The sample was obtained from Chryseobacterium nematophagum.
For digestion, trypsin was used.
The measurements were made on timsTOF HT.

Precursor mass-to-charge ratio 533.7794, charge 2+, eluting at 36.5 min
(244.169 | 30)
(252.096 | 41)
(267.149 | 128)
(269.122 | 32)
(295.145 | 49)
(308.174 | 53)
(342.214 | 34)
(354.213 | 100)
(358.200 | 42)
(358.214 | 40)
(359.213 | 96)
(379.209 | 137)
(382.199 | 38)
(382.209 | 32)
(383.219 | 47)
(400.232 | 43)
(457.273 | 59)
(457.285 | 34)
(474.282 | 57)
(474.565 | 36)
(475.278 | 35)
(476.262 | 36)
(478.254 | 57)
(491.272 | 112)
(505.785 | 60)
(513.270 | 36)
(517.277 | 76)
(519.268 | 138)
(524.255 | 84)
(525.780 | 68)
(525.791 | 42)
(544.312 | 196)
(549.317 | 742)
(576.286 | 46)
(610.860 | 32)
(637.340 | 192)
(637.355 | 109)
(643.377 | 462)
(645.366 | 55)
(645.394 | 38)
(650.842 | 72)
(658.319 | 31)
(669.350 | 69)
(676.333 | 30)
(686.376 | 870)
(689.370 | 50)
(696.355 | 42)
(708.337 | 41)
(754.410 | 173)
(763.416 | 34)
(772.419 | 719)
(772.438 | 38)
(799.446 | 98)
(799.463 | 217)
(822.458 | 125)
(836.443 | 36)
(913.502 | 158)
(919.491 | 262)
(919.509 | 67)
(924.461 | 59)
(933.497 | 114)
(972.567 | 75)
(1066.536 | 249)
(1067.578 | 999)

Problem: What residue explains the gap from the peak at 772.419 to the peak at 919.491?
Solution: Observed difference: 147.072. Matching residue: phenylalanine (F). Residue mass: 147.068.

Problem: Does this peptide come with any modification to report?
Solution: No, none.

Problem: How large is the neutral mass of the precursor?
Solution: 1065.544 Da; that is (m/z − 1.00728) times 2.

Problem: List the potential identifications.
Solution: FFEVSVNPK (prob. 99%)

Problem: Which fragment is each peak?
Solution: 244.17: y2, 358.21: y3, 457.27: y4, 544.31: y5, 643.38: y6, 772.42: y7, 919.49: y8, 295.15: b2, 754.41: y7-H2O, 267.15: a2

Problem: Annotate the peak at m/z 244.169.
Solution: m/z 244.169 is y2: the last 2 residues (PK), charge 1+.

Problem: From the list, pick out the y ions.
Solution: y2, y3, y4, y5, y6, y7 and y8.

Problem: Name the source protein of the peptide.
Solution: Thiol-activated cytolysin (D1631_01225, A0A3M7TBS8), residues 221 to 229; it is shared, with other genes numbering 1.

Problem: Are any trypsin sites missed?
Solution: Zero.